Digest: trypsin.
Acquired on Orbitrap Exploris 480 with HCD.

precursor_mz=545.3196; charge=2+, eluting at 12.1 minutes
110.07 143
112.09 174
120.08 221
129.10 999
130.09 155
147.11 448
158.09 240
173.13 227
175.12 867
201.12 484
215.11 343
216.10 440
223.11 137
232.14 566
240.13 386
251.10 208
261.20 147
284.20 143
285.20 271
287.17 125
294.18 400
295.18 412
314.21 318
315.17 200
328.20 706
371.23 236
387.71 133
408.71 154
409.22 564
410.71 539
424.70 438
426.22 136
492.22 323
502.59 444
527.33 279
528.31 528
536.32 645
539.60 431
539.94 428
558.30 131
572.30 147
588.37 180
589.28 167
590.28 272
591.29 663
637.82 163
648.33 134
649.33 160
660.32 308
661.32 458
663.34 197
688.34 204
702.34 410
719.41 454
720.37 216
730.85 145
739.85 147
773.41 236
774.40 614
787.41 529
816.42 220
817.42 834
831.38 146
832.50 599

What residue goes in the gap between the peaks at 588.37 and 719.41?
Measured gap 131.04 versus residue mass 131.04: a match to methionine (M).

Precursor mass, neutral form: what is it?
1088.625 Da, i.e. (m/z − 1.00728) × 2.

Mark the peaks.
147.11 [y1 +K], 588.37 [y5], 719.41 [y6 +M], 832.50 [y7 +L], 371.23 [b3 +EKL], 702.34 [b6 +MAE], 129.10 [y1-H2O], 130.09 [y1-NH3], 240.13 [b2-H2O], 536.32 [precursor-H2O++]

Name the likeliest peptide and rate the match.
EKLMAELKK
Estimated confidence: 0.99

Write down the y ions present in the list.
y1, y5, y6 and y7.

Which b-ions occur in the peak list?
b3 and b6.

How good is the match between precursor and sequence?
Error -1.6 ppm vs. calculated m/z 545.3205.